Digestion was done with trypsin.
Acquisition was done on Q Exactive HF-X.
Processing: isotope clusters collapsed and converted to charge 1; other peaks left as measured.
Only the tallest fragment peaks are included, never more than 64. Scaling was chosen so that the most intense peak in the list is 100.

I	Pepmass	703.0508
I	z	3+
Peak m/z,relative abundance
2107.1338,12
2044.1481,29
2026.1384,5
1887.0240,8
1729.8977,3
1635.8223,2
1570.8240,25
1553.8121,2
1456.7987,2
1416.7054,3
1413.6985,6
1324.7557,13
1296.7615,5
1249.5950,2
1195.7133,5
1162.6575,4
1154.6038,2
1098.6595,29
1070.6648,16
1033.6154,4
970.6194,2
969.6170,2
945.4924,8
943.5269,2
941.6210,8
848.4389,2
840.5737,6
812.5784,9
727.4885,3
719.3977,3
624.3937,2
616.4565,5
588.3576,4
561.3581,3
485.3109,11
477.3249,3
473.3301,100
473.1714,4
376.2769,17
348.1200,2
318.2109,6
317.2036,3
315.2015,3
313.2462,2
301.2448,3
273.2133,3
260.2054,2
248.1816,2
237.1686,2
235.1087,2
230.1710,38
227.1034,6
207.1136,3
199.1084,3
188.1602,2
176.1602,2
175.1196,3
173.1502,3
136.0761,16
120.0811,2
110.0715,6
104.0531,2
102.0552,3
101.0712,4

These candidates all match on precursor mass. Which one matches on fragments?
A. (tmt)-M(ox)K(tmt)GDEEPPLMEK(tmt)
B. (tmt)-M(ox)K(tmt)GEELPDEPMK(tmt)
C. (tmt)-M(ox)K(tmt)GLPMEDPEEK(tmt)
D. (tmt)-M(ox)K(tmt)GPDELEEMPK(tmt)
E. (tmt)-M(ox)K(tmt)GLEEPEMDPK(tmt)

Selected: E, (tmt)-M(ox)K(tmt)GLEEPEMDPK(tmt). Looking at matched b and y ions, we get 1 for A, 4 for B, 1 for C, 3 for D and 9 for E.

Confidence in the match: 99%
Marked peaks: 376.2769: y1, 473.3301: y2, 237.1686: y2^2+, 588.3576: y3, 719.3977: y4, 848.4389: y5, 945.4924: y6, 1033.6154: b5, 1162.6575: b6, 727.4885: b3-CH4SO, 840.5737: b4-CH4SO, 969.6170: b5-CH4SO, 1098.6595: b6-CH4SO, 1195.7133: b7-CH4SO, 1324.7557: b8-CH4SO, 1570.8240: b10-CH4SO, 2107.1338: p, 473.1714: internal PEMD, 102.0552: imm E, 104.0531: imm M, 230.1710: cleaved tag, 970.6194: b5-CH4SO iso1